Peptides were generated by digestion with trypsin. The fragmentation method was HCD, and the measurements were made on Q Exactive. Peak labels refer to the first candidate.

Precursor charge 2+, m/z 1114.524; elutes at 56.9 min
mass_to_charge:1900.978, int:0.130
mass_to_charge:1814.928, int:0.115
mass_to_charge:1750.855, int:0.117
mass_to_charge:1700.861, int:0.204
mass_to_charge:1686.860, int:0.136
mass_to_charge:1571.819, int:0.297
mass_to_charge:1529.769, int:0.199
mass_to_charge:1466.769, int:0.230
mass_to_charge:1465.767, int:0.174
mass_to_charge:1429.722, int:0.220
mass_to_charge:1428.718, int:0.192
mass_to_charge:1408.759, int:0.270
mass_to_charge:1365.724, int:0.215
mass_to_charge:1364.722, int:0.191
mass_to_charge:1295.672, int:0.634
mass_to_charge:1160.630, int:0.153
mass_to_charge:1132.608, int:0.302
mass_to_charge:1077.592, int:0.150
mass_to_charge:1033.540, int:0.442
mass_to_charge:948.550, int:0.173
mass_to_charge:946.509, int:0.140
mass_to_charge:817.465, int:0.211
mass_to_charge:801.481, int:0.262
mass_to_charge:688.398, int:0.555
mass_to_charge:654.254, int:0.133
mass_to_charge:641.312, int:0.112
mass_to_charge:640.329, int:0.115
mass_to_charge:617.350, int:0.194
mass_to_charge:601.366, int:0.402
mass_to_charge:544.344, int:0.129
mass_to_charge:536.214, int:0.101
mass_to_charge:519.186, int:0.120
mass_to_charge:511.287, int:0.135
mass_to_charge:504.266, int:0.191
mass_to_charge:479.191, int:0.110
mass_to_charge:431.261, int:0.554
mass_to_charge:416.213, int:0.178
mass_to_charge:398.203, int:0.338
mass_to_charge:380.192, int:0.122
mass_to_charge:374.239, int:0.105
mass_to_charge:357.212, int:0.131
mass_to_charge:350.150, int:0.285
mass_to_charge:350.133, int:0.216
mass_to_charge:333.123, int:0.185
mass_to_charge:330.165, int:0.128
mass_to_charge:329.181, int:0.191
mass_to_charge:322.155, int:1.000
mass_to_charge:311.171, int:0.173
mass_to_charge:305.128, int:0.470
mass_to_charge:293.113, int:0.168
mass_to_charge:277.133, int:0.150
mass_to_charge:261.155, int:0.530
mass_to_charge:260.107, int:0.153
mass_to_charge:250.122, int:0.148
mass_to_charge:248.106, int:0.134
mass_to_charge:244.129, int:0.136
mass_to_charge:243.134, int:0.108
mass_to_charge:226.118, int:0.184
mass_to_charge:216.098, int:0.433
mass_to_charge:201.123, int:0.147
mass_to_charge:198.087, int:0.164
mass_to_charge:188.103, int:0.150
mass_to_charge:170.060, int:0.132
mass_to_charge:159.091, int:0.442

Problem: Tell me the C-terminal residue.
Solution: Lysine, i.e. K.

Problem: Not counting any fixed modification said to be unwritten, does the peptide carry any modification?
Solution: Yes, as follows: oxidation on M9.

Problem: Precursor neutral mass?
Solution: From (m/z − 1.00728) × 2 we get 2227.033 Da.

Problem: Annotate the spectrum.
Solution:
261.155  y2+
374.239  y3+
431.261  y4+
544.344  y5+
601.366  y6+
688.398  y7+
801.481  y8+
948.550  y9+
1077.592  y10+
1428.718  y13+
1529.769  y14+
350.150  b2+
479.191  b3+
536.214  b4+
244.129  y2-NH3+
357.212  y3-NH3+
1160.630  y11-CH4SO+
1364.722  y13-CH4SO+
1465.767  y14-CH4SO+
322.155  a2+
350.133  internal YEG
159.091  imm W
1365.724  y13-CH4SO+ isotope
1429.722  y13+ isotope
1466.769  y14-CH4SO+ isotope

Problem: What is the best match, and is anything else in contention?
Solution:
#1 WYEGYTGFM(ox)EFLSGLGINK - 0.99